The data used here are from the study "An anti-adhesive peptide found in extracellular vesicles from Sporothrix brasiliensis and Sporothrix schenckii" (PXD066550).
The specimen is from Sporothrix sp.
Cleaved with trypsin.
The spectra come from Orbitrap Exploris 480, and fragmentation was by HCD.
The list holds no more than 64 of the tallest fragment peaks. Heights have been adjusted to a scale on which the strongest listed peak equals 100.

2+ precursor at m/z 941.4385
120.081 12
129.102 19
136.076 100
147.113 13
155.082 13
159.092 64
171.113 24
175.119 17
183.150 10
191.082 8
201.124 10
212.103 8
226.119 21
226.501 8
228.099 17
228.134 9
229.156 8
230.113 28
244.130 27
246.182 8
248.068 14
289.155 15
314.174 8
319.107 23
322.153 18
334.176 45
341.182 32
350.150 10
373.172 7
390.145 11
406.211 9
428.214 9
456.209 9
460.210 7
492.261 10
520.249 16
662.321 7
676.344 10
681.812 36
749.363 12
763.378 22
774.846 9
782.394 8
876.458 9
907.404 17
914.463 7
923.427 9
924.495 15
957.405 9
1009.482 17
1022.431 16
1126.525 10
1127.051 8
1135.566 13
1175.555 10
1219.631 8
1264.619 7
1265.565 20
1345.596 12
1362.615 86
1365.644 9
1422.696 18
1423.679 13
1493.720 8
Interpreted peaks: y1 147.113, y2 246.182, y3 406.211, y7 907.404, y8 1022.431, y11 1265.565, y12 1362.615, y12^2 681.812, y13^2 774.846, b2 171.113, b3 334.176, b4 520.249, y1-H2O 129.102, y2-NH3 229.156, y12-NH3 1345.596, a4 492.261, int PG 155.082, int GSV-H2O 226.119, int NI 228.134, int GSV 244.130, int YW-CO 322.153, int PGSV 341.182, int YW 350.150, int PGSVD 456.209, immonium Y 136.076, immonium W 159.092
Candidate sequences: {"VAYWPGSVDC(+57.02)NNIC(+57.02)VK": "firm, 99%"}
Modifications: carbamidomethylation on C10 and carbamidomethylation on C14 | Chemical formula: C82H124N22O25S2 | Bonds covered: 9 of 15 | Precursor neutral mass: 1880.862 Da | Order not fixed by the main ion series: V1-A2, G6-V8, C10-I13